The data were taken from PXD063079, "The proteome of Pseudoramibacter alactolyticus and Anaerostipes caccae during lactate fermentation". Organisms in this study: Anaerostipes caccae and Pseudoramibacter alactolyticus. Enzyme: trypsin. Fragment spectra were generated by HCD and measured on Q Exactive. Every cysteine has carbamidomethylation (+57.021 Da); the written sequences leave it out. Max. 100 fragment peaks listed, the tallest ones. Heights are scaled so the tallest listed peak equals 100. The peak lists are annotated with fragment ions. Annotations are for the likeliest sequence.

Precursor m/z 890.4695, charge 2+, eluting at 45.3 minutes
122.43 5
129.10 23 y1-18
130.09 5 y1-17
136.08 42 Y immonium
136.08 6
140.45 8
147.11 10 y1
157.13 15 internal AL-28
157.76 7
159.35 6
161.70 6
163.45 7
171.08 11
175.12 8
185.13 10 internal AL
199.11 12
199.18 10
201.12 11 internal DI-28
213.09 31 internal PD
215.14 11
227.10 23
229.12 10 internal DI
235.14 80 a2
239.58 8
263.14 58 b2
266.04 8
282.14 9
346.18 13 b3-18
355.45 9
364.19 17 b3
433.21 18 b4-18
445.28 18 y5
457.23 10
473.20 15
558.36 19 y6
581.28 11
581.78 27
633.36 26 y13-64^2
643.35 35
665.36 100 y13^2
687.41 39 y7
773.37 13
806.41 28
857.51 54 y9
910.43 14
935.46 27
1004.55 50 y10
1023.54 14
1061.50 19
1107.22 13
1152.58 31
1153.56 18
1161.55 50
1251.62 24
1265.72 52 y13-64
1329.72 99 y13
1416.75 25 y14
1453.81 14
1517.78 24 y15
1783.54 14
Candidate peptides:
1. VYTSPDIM[Oxidation]GIELGGALK: high
Modified residues: oxidation on M8 | Calculated monoisotopic mass: 1778.9124 Da | Matched intensity: 61% | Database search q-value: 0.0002 | Order taken from the database: V1-Y2, P5-I7, G9-I10, G13-L16